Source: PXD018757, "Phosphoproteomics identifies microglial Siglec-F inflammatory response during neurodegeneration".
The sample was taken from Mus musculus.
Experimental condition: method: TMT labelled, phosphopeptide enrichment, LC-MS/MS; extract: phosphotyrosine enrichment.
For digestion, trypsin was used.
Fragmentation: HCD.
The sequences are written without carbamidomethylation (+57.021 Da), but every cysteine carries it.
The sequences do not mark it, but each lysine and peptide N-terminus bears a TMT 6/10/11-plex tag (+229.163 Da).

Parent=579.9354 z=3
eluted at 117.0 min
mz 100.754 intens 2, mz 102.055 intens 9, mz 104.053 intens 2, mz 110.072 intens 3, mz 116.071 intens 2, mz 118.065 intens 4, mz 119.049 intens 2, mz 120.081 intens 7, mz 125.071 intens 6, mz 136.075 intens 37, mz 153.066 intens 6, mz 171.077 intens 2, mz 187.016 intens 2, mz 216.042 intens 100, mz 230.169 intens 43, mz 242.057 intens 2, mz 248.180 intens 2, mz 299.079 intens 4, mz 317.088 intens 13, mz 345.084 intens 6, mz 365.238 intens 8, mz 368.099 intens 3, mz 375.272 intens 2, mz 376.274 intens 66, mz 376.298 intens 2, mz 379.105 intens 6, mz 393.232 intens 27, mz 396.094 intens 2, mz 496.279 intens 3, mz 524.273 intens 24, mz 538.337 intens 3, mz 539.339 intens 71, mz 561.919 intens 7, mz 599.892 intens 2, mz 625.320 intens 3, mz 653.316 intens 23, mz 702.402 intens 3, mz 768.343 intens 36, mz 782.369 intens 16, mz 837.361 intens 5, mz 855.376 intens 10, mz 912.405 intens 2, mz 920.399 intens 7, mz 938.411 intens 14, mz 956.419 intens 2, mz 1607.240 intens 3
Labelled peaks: 216.042: Y(ph) immonium; 539.339: y2; 376.274: y1; 230.169: tag ion; 136.075: Y immonium; 768.343: b4; 393.232: b1; 524.273: b2; 653.316: b3; 782.369: y3; 938.411: b6-H2O; 317.088: TY(+79.97)-CO internal; 855.376: b5; 102.055: E immonium; 365.238: a1; 345.084: TY(+79.97) internal; 837.361: b5-H2O; 625.320: a3; 496.279: a2; 956.419: b6; 104.053: M immonium
Top hit: YMEDSTY(+79.97)YK
Est. probability: 98%
Modified residues: phosphorylation on Y7
Elemental formula: C70[13C]8H115N12[15N]2O26PS
Theoretical neutral mass: 1736.7774 Da
Mass error: +4.0 ppm
Intensity explained: 86%
Cleavages seen: 8 of 8
Precursor neutral mass: 1736.784 Da
Order taken from the database: none